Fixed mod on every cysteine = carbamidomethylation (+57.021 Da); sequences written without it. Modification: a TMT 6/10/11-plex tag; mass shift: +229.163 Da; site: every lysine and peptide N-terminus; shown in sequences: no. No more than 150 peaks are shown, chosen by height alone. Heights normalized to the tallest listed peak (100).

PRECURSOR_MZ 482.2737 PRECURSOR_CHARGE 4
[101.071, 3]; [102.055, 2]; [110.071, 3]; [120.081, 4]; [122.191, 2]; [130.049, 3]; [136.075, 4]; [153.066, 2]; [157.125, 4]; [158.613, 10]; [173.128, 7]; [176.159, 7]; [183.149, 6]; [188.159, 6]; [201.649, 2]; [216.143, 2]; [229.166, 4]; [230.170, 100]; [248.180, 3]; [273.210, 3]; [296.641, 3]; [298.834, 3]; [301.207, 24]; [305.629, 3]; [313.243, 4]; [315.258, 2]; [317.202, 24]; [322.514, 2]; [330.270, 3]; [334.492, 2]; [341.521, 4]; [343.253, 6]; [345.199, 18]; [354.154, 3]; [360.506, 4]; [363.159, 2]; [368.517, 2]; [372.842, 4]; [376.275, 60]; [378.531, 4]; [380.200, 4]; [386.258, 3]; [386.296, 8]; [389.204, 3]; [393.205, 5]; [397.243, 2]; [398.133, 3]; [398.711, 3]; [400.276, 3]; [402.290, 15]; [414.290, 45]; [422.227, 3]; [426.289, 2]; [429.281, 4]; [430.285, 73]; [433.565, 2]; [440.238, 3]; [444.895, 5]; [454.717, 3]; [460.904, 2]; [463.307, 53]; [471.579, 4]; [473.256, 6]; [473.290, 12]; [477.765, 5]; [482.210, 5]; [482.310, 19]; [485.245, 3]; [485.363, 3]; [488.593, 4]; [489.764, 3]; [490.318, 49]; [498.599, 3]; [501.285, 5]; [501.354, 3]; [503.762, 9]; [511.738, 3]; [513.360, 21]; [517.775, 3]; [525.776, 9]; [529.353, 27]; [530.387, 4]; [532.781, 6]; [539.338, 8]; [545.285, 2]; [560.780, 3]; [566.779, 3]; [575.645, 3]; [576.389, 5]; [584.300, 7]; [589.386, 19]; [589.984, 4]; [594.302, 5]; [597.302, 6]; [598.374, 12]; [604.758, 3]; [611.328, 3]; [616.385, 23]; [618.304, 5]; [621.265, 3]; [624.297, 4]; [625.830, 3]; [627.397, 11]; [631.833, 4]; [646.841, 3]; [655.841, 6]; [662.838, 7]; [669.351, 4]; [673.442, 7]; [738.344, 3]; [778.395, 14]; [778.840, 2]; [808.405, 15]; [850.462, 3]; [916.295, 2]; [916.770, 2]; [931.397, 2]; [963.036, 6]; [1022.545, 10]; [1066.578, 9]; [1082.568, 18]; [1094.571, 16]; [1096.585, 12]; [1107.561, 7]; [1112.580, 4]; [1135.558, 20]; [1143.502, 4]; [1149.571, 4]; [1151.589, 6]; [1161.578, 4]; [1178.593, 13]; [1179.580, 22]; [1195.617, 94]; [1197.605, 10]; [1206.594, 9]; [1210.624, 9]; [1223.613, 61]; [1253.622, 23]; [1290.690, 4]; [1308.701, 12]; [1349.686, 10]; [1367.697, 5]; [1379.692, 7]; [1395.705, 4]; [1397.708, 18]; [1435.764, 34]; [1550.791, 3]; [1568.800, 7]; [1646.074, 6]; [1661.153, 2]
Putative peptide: SLVSLDLSGNPISK and a potassium ion in place of a proton (+37.956 Da), position not fixed by the fragments - very likely
Species: Nematostella vectensis; Observed mass: 1925.066 Da
Explained peaks: 230.17 is tag ion | 317.20 is b(1) | 376.28 is y(1) | 402.29 is a(2) | 430.29 is b(2) | 463.31 is y(2) | 477.77 is p-H2O 4+ | 501.35 is a(3) | 529.35 is b(3) | 576.39 is y(3) | 598.37 is b(4)-H2O | 616.39 is b(4) | 646.84 is y(10)-H2O 2+ | 673.44 is y(4) | 1082.57 is b(8) | 1197.61 is y(9) | 1253.62 is b(10) | 1397.71 is y(11) | 1550.79 is b(13)

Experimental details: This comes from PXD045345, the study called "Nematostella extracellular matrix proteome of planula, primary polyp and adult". The sample under study is from Nematostella vectensis. Recorded for this sample: material: decellularized mesoglea (extracellular matrix). The sample was digested using trypsin. Measured on Q Exactive.